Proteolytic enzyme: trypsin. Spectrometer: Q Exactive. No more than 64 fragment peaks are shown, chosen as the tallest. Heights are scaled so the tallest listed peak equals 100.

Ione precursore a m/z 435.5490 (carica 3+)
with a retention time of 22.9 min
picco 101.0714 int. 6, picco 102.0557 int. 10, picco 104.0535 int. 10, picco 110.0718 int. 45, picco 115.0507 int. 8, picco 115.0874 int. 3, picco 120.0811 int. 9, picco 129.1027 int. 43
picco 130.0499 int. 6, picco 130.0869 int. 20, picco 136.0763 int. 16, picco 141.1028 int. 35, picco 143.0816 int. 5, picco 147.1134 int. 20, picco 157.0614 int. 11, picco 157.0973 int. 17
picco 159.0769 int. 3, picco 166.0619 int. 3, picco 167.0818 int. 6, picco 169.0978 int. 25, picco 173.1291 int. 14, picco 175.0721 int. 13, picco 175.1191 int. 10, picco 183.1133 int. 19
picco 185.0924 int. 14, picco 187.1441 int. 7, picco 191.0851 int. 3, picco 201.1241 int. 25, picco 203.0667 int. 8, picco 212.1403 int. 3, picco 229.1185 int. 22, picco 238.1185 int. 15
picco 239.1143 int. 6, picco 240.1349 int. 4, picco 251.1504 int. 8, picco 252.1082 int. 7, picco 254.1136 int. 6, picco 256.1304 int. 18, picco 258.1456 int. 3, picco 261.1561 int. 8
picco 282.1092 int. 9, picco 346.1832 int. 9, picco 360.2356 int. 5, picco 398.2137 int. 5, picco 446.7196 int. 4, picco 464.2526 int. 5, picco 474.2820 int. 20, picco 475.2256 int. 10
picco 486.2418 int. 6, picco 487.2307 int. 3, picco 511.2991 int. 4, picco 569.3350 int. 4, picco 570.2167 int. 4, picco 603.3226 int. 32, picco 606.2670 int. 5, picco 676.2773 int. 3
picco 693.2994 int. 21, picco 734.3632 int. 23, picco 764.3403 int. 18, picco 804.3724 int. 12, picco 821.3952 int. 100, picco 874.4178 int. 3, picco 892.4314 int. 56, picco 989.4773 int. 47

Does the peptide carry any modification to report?
Negative.

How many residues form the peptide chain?
12 amino acid residues.

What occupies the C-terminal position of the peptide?
K (lysine).

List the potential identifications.
IDSPASMENGRK
Posterior probability: 99%

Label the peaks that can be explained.
imm. E 102.06 | imm. M 104.05 | y1-H2O 129.10 | y1-NH3 130.09 | int. PA-CO 141.10 | y1 147.11 | int. SP-CO 157.10 | int. AS 159.08 | int. SP-H2O 167.08 | int. PA 169.10 | int. DS-CO 175.07 | int. SP 185.09 | a2 201.12 | int. DS 203.07 | b2 229.12 | int. SPA-H2O 238.12 | int. SPA 256.13 | y3 360.24 | y8^2 446.72 | y4 474.28 | y9-H2O^2 486.24 | y5 603.32 | y6 734.36 | y7-NH3 804.37 | y7 821.40 | y8-H2O 874.42 | y8 892.43 | y9 989.48

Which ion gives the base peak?
The identity of the m/z 821.3952 peak is y7: the last 7 residues (SMENGRK), charge 1+.

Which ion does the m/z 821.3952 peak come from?
The peak at m/z 821.3952 is y7: the last 7 residues (SMENGRK), charge 1+.

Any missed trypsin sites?
1 left uncut: after R11.